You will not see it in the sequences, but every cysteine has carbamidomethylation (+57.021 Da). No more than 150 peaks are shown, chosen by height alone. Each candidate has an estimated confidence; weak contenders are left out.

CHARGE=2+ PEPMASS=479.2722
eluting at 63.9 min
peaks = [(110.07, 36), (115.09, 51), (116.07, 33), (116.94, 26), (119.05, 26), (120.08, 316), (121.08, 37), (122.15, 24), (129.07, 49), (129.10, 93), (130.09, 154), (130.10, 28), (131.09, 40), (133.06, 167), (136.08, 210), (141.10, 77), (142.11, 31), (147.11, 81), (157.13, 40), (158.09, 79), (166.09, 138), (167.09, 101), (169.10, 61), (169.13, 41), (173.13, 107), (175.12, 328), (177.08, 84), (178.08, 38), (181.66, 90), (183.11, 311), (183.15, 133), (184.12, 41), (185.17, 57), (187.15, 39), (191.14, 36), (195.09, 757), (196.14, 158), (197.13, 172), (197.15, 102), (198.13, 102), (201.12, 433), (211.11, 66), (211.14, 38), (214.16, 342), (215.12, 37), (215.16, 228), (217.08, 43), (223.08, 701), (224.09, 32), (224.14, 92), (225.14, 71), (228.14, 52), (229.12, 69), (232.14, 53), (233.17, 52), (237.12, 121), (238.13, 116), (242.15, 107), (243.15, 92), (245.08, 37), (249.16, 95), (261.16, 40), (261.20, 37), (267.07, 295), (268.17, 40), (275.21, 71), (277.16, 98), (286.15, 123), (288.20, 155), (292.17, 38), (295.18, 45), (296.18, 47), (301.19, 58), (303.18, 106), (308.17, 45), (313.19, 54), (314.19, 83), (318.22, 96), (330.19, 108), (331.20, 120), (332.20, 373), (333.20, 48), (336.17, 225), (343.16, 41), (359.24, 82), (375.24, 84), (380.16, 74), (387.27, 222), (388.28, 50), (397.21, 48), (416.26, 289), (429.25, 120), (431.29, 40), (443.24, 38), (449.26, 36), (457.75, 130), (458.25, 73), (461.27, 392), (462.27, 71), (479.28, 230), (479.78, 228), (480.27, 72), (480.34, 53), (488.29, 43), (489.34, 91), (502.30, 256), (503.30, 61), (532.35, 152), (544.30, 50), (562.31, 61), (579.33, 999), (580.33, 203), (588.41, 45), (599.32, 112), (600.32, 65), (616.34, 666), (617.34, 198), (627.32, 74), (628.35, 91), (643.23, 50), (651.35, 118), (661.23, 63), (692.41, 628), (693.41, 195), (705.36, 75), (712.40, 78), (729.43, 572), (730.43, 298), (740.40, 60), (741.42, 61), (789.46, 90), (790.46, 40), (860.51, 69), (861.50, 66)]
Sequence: EVLNDVIR (confidence 0.99)
Modifications: none; Elemental formula: C41H72N12O14; Backbone bonds with an ion: 6 of 7; Measured neutral mass: 956.530 Da
Peak annotations: 175.12 is y1; 288.20 is y2; 387.27 is y3; 502.30 is y4; 616.34 is y5; 729.43 is y6; 229.12 is b2; 158.09 is y1-NH3; 599.32 is y5-NH3; 712.40 is y6-NH3; 211.11 is b2-H2O; 201.12 is a2; 388.28 is y3 iso1; 503.30 is y4 iso1; 600.32 is y5-NH3 iso1; 617.34 is y5 iso1; 730.43 is y6 iso1

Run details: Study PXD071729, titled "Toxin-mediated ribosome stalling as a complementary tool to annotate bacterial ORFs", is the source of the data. The biological material was derived from Mycobacterium tuberculosis H37Rv. Digestion enzyme: trypsin. Recorded on Orbitrap Eclipse.